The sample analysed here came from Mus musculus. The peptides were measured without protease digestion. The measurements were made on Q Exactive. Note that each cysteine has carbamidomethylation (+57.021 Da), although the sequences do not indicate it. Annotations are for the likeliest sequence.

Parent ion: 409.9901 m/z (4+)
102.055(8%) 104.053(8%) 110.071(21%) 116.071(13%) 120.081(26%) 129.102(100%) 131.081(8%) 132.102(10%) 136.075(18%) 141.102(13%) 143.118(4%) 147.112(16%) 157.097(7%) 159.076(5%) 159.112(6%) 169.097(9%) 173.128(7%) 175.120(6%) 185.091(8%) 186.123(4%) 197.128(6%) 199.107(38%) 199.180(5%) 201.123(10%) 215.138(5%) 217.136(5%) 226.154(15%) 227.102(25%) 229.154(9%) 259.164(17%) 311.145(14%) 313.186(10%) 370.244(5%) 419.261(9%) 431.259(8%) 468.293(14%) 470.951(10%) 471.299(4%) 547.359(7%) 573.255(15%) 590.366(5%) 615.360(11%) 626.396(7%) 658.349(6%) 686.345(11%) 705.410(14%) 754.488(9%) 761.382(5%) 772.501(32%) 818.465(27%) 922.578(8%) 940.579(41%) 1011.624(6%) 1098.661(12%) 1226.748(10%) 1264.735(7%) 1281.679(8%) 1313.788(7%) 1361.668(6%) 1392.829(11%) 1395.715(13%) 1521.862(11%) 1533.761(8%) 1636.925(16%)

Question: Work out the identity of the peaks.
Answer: {"102.06": "E immonium", "129.10": "y1-H2O", "147.11": "y1", "199.11": "a2", "227.10": "b2", "313.19": "PSK internal", "419.26": "y4", "470.95": "y14(3+)", "547.36": "y5", "626.40": "PKKGSK internal", "754.49": "y7-H2O", "772.50": "y7", "922.58": "y9-H2O", "940.58": "y9", "1011.62": "y10", "1098.66": "y11", "1226.75": "y12", "1313.79": "y13", "1392.83": "y14-H2O", "1521.86": "y15-H2O", "1636.93": "precursor"}

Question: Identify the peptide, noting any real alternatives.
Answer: PEPSKSAPAPKKGSKK
Reliability: secure, 99%

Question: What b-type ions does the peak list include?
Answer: b2.

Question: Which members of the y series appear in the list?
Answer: y1, y4, y5, y7, y9, y10, y11, y12, y13 and y14.